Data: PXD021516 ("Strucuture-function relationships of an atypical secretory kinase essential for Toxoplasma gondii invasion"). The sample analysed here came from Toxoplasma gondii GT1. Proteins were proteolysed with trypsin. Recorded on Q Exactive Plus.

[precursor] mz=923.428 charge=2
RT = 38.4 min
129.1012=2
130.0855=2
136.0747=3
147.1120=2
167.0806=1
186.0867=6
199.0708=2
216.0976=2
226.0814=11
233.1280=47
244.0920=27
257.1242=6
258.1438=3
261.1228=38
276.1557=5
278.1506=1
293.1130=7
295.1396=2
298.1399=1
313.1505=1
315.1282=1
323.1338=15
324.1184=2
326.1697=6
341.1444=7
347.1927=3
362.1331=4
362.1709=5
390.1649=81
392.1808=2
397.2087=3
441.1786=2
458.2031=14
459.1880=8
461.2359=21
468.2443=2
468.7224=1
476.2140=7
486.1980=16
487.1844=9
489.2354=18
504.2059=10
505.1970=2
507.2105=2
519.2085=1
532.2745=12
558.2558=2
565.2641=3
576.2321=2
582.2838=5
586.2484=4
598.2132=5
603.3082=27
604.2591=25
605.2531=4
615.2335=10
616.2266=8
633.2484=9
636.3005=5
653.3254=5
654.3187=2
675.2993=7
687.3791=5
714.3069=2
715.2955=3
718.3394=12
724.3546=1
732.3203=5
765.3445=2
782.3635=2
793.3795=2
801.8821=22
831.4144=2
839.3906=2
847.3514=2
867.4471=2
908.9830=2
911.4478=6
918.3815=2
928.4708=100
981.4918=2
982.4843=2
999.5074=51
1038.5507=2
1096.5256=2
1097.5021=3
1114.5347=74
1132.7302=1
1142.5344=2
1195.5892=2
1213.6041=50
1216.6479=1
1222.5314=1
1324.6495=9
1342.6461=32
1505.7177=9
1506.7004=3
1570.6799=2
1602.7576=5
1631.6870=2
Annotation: 147.1120 is y1, 276.1557 is y2, 347.1927 is y3, 461.2359 is y4, 532.2745 is y5, 603.3082 is y6, 718.3394 is y7, 831.4144 is y8, 928.4708 is y9, 999.5074 is y10, 1114.5347 is y11, 1213.6041 is y12, 1342.6461 is y13, 1505.7177 is y14, 1602.7576 is y15, 801.8821 is y15²⁺, 244.0920 is b2, 341.1444 is b3, 504.2059 is b4, 633.2484 is b5, 732.3203 is b6, 847.3514 is b7, 918.3815 is b8, 1570.6799 is b15, 129.1012 is y1-H2O, 130.0855 is y1-NH3, 258.1438 is y2-H2O, 911.4478 is y9-NH3, 981.4918 is y10-H2O, 982.4843 is y10-NH3, 1096.5256 is y11-H2O, 1097.5021 is y11-NH3, 1195.5892 is y12-H2O, 1324.6495 is y13-H2O, 793.3795 is y15-NH3²⁺, 226.0814 is b2-H2O, 323.1338 is b3-H2O, 324.1184 is b3-NH3, 486.1980 is b4-H2O, 487.1844 is b4-NH3, 615.2335 is b5-H2O, 616.2266 is b5-NH3, 714.3069 is b6-H2O, 715.2955 is b6-NH3, 216.0976 is a2, 313.1505 is a3, 476.2140 is a4, 605.2531 is a5, 186.0867 is int(AN), 233.1280 is int(PY-CO), 257.1242 is int(AAN), 261.1228 is int(PY), 293.1130 is int(YE), 315.1282 is int(NAE), 326.1697 is int(PLD), 390.1649 is int(PYE), 392.1808 is int(YEV), 397.2087 is int(DAPL), 468.2443 is int(PLDAA), 489.2354 is int(PYEV), 507.2105 is int(YEVD), 582.2838 is int(PLDAAN), 604.2591 is int(PYEVD), 675.2993 is int(PYEVDA), 136.0747 is immonium Y
Candidate: ENPYEVDAPLDAANAEK
Reliability: 99%
Mods: none; Chemical formula: C79H120N20O31; Backbone bonds with an ion: 15 of 16; Measured neutral mass: 1844.841 Da